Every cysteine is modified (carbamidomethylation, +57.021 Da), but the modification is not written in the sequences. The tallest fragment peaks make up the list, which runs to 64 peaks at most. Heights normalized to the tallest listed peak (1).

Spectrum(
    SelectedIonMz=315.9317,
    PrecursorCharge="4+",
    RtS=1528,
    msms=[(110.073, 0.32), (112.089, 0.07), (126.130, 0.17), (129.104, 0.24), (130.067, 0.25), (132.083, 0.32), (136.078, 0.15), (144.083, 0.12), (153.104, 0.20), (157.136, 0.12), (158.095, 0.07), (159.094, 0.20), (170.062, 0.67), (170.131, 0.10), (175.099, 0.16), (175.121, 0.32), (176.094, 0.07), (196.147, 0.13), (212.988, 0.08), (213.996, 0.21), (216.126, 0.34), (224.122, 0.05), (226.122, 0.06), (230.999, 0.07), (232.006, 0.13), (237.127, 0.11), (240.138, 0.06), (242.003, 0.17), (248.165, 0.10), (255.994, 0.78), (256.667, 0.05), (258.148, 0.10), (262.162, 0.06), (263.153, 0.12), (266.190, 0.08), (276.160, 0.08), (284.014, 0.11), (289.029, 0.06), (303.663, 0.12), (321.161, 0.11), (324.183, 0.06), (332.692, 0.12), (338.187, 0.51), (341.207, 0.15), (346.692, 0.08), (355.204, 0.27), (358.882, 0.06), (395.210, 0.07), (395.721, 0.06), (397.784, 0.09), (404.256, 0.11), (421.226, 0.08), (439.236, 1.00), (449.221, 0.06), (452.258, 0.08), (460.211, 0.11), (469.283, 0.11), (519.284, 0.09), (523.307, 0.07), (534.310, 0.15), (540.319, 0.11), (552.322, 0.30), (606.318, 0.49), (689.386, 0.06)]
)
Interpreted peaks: 175.121 y1 +R | 338.187 y2 +Y | 439.236 y3 +T | 552.322 y4 +L | 689.386 y5 +H | 395.721 y6++ +T | 358.882 y8+++ +RK | 355.204 b5++ | 158.095 y1-NH3 | 321.161 y2-NH3 | 421.226 y3-H2O | 534.310 y4-H2O | 346.692 b5-NH3++ | 110.073 imm H | 112.089 imm R-NH3 | 136.078 imm Y | 159.094 imm W
Match: WRKTHLTYR (prob. 0.99)
Mods: none
Theoretical neutral mass: 1259.6887 Da
Neutral mass: 1259.698 Da

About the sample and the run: Organism: Homo sapiens. Digested with trypsin. Note that fragmentation was by HCD.